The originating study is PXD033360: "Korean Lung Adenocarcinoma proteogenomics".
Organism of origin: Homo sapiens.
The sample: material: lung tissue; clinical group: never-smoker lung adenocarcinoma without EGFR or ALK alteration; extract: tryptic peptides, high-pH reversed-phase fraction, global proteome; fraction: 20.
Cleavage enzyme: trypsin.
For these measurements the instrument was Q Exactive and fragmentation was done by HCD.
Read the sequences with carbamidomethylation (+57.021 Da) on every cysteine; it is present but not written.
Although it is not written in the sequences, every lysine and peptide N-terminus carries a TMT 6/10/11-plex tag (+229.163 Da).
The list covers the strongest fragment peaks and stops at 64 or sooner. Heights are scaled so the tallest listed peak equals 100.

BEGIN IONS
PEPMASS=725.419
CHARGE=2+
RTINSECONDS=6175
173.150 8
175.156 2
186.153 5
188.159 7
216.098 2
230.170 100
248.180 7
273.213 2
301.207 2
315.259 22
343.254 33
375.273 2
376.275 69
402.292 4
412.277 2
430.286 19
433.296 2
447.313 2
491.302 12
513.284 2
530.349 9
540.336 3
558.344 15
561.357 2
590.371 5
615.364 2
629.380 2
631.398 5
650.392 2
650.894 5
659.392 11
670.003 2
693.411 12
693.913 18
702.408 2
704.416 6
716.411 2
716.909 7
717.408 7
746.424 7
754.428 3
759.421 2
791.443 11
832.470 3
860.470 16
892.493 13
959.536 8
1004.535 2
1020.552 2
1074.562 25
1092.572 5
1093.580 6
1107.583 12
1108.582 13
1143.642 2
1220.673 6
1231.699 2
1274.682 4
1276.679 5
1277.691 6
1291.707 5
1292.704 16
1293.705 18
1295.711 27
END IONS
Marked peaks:
y1	376.275
y2	491.302
y3	590.371
y4	704.416
y5	791.443
y6	892.493
y7	1020.552
y8	1107.583
b1	343.254
b2	430.286
b3	558.344
b4	659.392
b5	746.424
b6	860.470
b7	959.536
b8	1074.562
b2-H2O	412.277
b3-H2O	540.336
a1	315.259
a2	402.292
a3	530.349
a4	631.398
a6	832.470
precursor-H2O^2	716.411
precursor-NH3^2	716.909
internal-SQ	216.098
cleaved tag	230.170
precursor-NH3^2+i	717.408
y8+i	1108.582
Assignment: LSQTSNVDK (firm, 99%)
Modified residues: only the fixed ones | Formula: C56[13C]8H110N14[15N]2O21 | Share of listed intensity explained: 70% | Bonds covered: 8 of 8 | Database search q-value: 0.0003 | Taxon: Homo sapiens | Observed mass: 1448.823 Da | Stretches of unproven order: none